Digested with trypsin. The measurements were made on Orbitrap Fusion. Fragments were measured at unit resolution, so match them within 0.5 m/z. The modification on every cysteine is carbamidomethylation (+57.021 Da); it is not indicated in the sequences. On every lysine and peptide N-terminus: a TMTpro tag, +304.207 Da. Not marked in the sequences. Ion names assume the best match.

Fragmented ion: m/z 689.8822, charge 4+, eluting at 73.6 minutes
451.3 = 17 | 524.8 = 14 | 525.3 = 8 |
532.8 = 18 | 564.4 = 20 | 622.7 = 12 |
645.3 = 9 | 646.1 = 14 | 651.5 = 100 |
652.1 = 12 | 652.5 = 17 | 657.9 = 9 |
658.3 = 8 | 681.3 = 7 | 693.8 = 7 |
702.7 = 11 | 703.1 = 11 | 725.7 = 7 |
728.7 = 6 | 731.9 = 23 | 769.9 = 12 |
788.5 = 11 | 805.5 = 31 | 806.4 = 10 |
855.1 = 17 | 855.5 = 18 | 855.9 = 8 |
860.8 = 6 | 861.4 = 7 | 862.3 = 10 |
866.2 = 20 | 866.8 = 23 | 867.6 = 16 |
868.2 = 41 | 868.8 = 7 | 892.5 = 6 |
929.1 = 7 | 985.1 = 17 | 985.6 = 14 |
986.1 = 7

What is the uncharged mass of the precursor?
2755.500 Da, found by subtracting 1.00728 from the m/z and multiplying the difference by 4.

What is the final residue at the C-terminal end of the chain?
K, lysine.

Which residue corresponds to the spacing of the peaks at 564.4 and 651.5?
Peak-to-peak difference 87.1; matches serine (S), residue mass 87.0.

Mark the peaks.
451.3 = y(1); 564.4 = y(2); 651.5 = y(3); 788.5 = y(4); 524.8 = y(6)++; 622.7 = y(11)+++; 805.5 = b(4); 892.5 = b(5); 855.1 = b(10)++; 985.1 = b(12)++; 703.1 = b(13)+++; 806.4 = b(4) M+1

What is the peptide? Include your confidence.
EQQDSPGDKDFLHSLK [confident, 99%]

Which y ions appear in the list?
y1, y2, y3, y4, y6 and y11.

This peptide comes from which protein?
Serpin family F member 2 (SERPINF2, F7BTD3), residues 549 to 564; number of other genes with the same peptide: 1.

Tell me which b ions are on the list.
b4, b5, b10, b12 and b13.